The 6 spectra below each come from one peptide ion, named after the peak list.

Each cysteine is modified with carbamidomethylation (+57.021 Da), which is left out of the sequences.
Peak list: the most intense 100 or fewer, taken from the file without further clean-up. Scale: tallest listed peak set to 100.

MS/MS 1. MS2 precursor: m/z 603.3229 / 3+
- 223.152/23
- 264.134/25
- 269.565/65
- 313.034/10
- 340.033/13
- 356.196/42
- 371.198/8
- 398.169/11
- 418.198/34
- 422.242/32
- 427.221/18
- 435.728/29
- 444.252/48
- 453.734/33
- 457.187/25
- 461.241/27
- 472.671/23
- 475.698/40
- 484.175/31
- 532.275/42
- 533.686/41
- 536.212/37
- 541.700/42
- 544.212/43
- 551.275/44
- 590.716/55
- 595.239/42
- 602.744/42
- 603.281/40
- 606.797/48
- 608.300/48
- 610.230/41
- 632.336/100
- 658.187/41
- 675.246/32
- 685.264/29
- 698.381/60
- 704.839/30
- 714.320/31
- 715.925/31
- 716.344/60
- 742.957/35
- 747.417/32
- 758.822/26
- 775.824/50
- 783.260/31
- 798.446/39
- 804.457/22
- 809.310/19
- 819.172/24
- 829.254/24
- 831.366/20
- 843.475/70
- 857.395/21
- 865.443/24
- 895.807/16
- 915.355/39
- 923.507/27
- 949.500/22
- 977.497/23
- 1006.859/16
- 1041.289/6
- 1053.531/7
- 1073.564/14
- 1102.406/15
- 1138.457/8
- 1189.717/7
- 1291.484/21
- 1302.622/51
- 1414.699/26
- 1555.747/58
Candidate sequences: {"IHIEKDETPLSTPTAR": "fairly high"}
Fragment matches:
m/z 223.152: a2
m/z 444.252: y4
m/z 532.275: b9^2+
m/z 632.336: y6
m/z 865.443: b7

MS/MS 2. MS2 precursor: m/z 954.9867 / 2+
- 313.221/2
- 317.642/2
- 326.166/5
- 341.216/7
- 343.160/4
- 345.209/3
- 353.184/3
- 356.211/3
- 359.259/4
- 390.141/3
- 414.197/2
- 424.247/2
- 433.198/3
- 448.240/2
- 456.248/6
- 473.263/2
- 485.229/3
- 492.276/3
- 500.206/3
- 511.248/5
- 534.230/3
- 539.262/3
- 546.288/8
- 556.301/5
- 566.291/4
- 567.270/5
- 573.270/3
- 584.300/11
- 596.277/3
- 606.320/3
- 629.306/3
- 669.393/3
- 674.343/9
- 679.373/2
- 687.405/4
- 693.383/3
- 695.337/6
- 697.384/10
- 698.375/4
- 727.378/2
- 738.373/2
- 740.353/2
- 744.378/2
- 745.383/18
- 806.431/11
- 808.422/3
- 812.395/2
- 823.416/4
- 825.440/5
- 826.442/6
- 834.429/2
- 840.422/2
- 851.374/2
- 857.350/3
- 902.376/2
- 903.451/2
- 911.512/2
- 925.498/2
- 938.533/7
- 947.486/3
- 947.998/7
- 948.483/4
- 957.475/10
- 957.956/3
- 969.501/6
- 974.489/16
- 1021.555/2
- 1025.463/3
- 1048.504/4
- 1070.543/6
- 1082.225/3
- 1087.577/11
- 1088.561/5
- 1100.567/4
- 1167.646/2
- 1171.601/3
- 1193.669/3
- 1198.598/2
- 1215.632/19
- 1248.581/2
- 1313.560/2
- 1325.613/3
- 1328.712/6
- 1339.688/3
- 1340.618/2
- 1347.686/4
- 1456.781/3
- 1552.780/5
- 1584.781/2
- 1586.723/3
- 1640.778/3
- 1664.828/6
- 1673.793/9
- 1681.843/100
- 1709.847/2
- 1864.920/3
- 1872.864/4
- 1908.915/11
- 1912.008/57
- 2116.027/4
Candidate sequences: {"NIPVEGQTTYSINFTPK": "high"}
Fragment matches:
m/z 326.166: internal PVE
m/z 345.209: y3
m/z 414.197: internal VEGQ
m/z 424.247: b4
m/z 492.276: y4
m/z 511.248: internal PVEGQ
m/z 606.320: y5
m/z 738.373: b7
m/z 806.431: y7
m/z 969.501: y8
m/z 1070.543: y9
m/z 1171.601: y10
m/z 1584.781: y14
m/z 1664.828: y15-NH3
m/z 1681.843: y15

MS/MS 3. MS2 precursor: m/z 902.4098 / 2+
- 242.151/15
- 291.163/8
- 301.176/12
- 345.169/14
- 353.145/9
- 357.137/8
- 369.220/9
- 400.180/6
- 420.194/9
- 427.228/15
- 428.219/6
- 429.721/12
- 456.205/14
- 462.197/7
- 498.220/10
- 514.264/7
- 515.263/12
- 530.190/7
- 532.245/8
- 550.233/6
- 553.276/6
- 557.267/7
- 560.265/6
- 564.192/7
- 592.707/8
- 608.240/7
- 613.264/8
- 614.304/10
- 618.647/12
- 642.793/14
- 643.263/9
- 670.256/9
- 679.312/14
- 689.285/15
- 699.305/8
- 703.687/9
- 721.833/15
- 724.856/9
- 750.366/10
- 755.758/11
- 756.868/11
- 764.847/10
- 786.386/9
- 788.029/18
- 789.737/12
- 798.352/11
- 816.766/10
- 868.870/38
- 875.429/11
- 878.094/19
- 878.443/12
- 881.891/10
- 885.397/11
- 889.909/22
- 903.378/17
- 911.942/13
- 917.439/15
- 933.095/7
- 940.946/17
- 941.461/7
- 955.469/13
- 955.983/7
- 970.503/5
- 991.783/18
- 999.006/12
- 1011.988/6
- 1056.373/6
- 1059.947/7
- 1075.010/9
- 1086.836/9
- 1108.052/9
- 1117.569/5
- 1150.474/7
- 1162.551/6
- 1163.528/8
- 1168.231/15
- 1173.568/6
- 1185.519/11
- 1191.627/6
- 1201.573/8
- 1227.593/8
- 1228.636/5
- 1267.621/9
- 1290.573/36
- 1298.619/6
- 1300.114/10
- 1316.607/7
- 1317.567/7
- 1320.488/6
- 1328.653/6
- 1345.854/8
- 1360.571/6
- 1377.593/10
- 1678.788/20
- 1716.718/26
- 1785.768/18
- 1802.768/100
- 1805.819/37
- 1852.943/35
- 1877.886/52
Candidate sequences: {"VQAQSPNDGLDFQDNR": "fairly high"}
Fragment matches:
m/z 427.228: b4
m/z 514.264: b5
m/z 532.245: y4
m/z 679.312: y5
m/z 1290.573: y11
m/z 1360.571: y12-NH3
m/z 1377.593: y12

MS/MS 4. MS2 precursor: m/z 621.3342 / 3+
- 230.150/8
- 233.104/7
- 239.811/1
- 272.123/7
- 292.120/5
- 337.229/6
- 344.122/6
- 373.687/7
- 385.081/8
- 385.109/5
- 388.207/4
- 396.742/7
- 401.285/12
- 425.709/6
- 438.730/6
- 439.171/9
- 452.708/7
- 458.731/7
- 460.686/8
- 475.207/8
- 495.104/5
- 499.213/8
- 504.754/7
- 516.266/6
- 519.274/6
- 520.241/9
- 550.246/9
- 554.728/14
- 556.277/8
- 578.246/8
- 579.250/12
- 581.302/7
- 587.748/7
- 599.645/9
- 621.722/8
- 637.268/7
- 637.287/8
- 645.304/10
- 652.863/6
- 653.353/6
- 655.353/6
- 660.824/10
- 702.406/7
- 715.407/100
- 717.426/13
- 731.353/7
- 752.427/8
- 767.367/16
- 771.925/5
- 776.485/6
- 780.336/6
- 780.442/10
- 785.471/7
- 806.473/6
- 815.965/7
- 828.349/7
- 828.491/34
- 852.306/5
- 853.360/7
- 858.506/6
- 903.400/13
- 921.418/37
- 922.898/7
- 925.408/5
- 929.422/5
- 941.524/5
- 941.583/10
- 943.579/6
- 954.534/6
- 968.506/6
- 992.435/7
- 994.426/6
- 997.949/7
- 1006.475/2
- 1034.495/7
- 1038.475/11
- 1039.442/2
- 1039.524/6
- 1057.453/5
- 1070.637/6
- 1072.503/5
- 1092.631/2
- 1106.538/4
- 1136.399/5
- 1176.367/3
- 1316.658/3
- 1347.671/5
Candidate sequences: {"TMAHHLTEILGEQLLR": "fairly high"}
Fragment matches:
m/z 388.207: internal HHL
m/z 401.285: y3
m/z 578.246: b5
m/z 702.406: y12-H2O^2+
m/z 715.407: y6
m/z 731.353: b13^2+
m/z 828.491: y7
m/z 903.400: b8-H2O
m/z 921.418: b8
m/z 941.583: y8
m/z 1034.495: b9

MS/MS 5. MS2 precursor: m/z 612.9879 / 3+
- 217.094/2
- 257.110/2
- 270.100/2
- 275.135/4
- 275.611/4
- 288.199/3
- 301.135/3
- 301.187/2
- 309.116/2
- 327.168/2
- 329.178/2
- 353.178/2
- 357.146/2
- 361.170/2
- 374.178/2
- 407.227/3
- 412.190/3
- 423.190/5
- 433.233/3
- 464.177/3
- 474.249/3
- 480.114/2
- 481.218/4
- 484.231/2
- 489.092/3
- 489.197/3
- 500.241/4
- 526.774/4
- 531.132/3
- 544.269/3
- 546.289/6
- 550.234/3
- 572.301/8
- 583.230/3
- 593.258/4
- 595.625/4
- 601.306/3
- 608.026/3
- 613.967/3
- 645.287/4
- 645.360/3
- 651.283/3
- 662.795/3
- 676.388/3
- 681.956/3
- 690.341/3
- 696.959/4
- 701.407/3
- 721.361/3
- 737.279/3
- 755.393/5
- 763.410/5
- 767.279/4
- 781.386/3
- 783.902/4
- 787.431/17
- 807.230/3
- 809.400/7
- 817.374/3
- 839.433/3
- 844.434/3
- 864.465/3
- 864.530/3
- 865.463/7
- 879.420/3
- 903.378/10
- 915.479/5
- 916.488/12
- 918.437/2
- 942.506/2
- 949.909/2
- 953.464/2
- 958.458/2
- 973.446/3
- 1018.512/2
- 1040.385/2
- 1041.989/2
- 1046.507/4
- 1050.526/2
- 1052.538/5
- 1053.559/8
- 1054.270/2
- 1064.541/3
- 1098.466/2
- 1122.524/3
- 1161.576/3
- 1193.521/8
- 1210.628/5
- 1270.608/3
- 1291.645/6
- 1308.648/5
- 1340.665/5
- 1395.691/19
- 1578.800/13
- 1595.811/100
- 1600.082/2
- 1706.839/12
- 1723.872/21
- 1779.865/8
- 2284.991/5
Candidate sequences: {"LQSLSQQHQAAVEELR": "high"}
Fragment matches:
m/z 288.199: y2
m/z 301.187: a3
m/z 329.178: b3
m/z 526.774: y9^2+
m/z 546.289: y4
m/z 645.360: y5
m/z 787.431: y7
m/z 915.479: y8
m/z 1050.526: b9
m/z 1052.538: y9
m/z 1291.645: y11-NH3
m/z 1308.648: y11
m/z 1395.691: y12
m/z 1578.800: y14-NH3
m/z 1595.811: y14
m/z 1706.839: y15-NH3
m/z 1723.872: y15

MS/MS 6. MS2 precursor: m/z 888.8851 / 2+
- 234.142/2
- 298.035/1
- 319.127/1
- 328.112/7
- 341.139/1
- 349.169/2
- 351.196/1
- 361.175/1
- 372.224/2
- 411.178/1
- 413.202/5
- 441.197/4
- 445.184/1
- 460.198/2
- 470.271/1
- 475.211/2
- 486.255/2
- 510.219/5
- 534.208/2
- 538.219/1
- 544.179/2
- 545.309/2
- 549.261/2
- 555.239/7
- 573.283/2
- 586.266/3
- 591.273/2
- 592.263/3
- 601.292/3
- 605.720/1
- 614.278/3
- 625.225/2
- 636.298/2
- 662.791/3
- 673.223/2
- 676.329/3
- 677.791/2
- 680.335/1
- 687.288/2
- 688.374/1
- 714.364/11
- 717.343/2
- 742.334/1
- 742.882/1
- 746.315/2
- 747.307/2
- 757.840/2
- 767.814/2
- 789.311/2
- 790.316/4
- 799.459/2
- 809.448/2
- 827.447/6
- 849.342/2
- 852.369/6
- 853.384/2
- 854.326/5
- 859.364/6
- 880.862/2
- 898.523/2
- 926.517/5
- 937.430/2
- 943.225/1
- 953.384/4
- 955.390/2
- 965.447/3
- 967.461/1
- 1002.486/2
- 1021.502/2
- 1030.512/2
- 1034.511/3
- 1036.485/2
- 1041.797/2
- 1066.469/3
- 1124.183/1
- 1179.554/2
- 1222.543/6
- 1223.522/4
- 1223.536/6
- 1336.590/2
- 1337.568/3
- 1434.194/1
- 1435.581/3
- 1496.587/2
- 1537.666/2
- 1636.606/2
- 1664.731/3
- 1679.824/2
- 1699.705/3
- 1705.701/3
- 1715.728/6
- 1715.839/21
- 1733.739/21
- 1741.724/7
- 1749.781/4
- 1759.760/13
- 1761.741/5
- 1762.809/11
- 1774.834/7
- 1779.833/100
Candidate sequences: {"DPDINPCLSESDASTR": "fairly high"}
Fragment matches:
m/z 328.112: b3
m/z 413.202: a4
m/z 441.197: b4
m/z 538.219: b5-NH3
m/z 549.261: y5
m/z 555.239: b5
m/z 636.298: y6
m/z 852.369: y8
m/z 965.447: y9
m/z 1222.543: y11
m/z 1223.536: y11 isotope
m/z 1336.590: y12

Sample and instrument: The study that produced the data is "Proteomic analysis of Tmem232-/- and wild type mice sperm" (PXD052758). The sample was sourced from Mus musculus. Proteolysis was carried out with trypsin. Data were collected on timsTOF Pro. Processing: isotope clusters collapsed and converted to charge 1; other peaks left as measured.